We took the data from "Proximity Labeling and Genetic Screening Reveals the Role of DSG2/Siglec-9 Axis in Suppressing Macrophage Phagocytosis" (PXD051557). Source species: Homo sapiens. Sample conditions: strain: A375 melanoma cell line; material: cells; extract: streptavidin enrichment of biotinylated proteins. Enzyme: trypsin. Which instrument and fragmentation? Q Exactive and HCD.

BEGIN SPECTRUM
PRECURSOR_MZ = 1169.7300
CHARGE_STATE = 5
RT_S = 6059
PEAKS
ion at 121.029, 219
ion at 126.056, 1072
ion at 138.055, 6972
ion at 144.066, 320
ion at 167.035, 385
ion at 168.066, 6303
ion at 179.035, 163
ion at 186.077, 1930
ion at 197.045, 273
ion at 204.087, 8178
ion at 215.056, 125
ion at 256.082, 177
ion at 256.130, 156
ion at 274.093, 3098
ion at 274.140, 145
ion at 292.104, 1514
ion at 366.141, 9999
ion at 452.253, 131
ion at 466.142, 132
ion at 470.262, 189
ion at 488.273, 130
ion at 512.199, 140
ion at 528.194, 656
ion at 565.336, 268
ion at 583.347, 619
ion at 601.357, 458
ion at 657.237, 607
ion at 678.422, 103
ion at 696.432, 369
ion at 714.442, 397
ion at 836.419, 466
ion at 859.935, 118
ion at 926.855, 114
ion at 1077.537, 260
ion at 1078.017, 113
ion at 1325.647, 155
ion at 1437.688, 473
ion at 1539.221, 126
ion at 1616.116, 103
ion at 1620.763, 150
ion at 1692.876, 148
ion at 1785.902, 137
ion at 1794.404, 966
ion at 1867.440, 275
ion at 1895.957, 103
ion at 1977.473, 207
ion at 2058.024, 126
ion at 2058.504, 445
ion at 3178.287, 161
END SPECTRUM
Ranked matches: unassigned
Observed mass: 5843.614 Da